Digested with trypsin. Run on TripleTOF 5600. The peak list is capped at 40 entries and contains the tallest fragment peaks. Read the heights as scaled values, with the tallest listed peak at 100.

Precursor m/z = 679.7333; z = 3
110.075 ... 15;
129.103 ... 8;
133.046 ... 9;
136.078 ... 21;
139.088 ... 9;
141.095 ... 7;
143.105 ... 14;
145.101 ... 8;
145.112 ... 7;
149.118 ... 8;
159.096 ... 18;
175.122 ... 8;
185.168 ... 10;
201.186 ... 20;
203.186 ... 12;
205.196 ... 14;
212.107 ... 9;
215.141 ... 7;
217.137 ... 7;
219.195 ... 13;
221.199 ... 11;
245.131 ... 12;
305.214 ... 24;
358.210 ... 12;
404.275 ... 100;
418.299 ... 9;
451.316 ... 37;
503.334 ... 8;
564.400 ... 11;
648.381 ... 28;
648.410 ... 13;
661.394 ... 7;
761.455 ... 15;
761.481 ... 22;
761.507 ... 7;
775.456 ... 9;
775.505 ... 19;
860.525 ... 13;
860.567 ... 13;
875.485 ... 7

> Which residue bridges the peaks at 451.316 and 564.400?
Subtraction gives 113.084, which matches the residue mass of leucine or isoleucine (L/I) (113.084).

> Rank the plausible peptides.
  [iTRAQ8plex]-VPFLVLEC[Carbamidomethyl]PNLK[iTRAQ8plex]: 0.99

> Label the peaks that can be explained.
305.214 → intact tag
358.210 → internal-PFL
404.275 → b1
451.316 → y1
564.400 → y2
648.410 → b3
761.481 → b4
775.505 → y4
860.567 → b5

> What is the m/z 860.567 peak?
The ion b5 gives the peak at m/z 860.567; it corresponds to the first 5 residues (VPFLV), charge 1+.